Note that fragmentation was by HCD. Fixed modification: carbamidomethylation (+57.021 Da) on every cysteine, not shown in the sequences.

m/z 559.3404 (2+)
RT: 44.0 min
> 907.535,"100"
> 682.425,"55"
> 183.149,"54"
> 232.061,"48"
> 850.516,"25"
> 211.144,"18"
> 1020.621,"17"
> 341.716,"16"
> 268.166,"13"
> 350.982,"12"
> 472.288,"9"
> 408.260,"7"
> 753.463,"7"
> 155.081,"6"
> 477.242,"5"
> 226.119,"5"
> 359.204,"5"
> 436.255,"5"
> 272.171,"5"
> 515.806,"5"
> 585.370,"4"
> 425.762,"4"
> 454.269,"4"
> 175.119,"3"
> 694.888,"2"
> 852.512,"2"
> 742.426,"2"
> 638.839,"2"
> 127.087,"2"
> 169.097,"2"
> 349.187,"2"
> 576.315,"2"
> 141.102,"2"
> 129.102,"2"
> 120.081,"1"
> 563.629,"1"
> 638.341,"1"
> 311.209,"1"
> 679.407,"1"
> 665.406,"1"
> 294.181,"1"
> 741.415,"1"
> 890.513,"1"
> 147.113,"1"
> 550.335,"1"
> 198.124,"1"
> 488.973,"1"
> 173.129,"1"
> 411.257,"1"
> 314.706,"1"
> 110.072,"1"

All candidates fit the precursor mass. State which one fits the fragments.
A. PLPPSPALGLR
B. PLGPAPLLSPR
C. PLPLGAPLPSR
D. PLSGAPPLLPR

Answer B: PLGPAPLLSPR.

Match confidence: 99%
Labelled peaks:
mz,ion
127.09,int GP-CO
141.10,int PA-CO
155.08,int GP
169.10,int PA
175.12,y1
183.15,a2
211.14,b2
226.12,int GPA
268.17,b3
272.17,y2
341.72,y6++
359.20,y3
408.26,a5
425.76,y8++
436.26,b5
454.27,y9++
472.29,y4
550.34,p-H2O++
585.37,y5
682.43,y6
753.46,y7
850.52,y8
890.51,y9-NH3
907.54,y9
1020.62,y10